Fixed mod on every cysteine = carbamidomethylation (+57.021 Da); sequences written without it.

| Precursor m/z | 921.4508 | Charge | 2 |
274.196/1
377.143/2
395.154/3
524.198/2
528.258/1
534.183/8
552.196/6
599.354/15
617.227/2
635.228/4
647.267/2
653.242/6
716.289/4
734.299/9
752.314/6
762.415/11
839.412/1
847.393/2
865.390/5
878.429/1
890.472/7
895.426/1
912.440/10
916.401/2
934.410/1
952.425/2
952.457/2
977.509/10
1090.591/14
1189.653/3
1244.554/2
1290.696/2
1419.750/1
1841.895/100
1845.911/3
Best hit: SN(deam)GYETVLSQYPDLVR - 0.95
Calculated monoisotopic mass: 1840.8843 Da; Share of listed intensity explained: 89%; Organism: Brucella abortus; Neutral mass: 1840.887 Da; Residues the ladder does not order: S1-Y4, P12-R16
Identified fragments: a5 = 524.198; b5-H2O = 534.183; b5 = 552.196; y5 = 599.354; b6-H2O = 635.228; b6 = 653.242; b7-H2O = 734.299; b7 = 752.314; y6 = 762.415; b8-H2O = 847.393; b8 = 865.390; y7 = 890.472; p-H2O++ = 912.440; b9-H2O = 934.410; b9 = 952.425; y8 = 977.509; y9 = 1090.591; y10 = 1189.653; y11 = 1290.696; y12 = 1419.750; p = 1841.895

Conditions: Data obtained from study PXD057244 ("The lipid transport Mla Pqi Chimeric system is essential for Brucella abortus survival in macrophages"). This one is from Brucella abortus. Proteolysis was carried out with trypsin. The instrument used was timsTOF Pro.